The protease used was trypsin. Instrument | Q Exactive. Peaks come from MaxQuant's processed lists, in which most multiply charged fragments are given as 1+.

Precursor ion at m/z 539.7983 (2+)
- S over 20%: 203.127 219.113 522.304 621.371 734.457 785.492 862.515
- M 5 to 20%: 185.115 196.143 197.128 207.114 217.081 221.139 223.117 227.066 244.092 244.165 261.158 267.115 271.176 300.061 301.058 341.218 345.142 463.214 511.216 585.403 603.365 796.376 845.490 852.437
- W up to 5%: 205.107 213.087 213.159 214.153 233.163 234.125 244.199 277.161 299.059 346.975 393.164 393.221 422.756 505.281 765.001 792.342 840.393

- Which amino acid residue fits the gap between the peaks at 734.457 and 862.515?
  Measured gap 128.058 versus residue mass 128.059: a match to glutamine (Q).

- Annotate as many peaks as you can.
  522.304 [y(4)], 621.371 [y(5) +V], 734.457 [y(6) +L], 862.515 [y(7) +Q], 217.081 [b(2) +TD], 345.142 [b(3) +Q], 271.176 [y(2)-17], 505.281 [y(4)-17], 603.365 [y(5)-18], 845.490 [y(7)-17], 422.756 [y(7)-18^2], 213.159 [LV internal], 233.163 [FL-28 internal], 244.092 [DQ internal], 261.158 [FL internal], 341.218 [QLV internal]

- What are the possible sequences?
  TDQLVSFLR, probability 99%

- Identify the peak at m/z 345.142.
  m/z 345.142: b(3), the first 3 residues (TDQ), charge 1+.

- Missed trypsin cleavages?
  It has none.